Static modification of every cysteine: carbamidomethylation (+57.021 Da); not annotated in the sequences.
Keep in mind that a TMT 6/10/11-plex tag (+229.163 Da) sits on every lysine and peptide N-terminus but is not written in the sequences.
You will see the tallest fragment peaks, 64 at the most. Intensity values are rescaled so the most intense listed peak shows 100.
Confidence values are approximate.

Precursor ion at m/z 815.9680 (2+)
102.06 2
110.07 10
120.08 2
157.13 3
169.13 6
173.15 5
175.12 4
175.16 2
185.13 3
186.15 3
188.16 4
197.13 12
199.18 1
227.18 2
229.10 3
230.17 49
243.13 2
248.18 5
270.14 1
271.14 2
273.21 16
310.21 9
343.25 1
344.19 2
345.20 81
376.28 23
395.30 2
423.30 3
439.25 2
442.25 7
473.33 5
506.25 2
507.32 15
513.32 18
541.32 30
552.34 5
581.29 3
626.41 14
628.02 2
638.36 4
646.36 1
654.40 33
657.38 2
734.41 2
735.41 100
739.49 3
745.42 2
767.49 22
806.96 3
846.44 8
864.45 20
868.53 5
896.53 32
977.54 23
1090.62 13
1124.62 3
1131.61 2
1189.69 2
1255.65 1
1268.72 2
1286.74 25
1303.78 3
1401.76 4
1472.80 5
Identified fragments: Imm-E at 102.06; PV-CO internal at 169.13; PV internal at 197.13; IL-CO internal at 199.18; IL internal at 227.18; PM internal at 229.10; whole tag at 230.17; LE internal at 243.13; PVI internal at 310.21; b1+ at 345.20; y1+ at 376.28; PVIL internal at 423.30; b2+ at 442.25; y2+ at 507.32; a3+ at 513.32; b3+ at 541.32; PVILE internal at 552.34; a4+ at 626.41; y3+ at 638.36; b4+ at 654.40; y4+ at 735.41; a5+ at 739.49; b5+ at 767.49; prec-H2O++ at 806.96; y5-H2O+ at 846.44; y5+ at 864.45; a6+ at 868.53; b6+ at 896.53; y6+ at 977.54; y7+ at 1090.62; b8+ at 1124.62; y8+ at 1189.69; b9+ at 1255.65; y9-H2O+ at 1268.72; y9+ at 1286.74
Best candidate: DPVILEPMMK
Posterior probability: 0.99
Modified residues: only the fixed ones | Calculated mass: 1629.9240 Da | Share of listed intensity explained: 85% | Bonds covered: 9 of 9 | Order not shown by the fragments: none

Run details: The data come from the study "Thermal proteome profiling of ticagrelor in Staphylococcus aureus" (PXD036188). Taxon: Staphylococcus aureus. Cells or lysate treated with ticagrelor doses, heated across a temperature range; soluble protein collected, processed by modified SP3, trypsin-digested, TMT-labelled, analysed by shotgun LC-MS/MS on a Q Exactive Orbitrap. Sample details: tmt mix: ticagrelor doses and temperatures (2D thermal proteome profiling). Digestion protease: trypsin. The instrument was Q Exactive.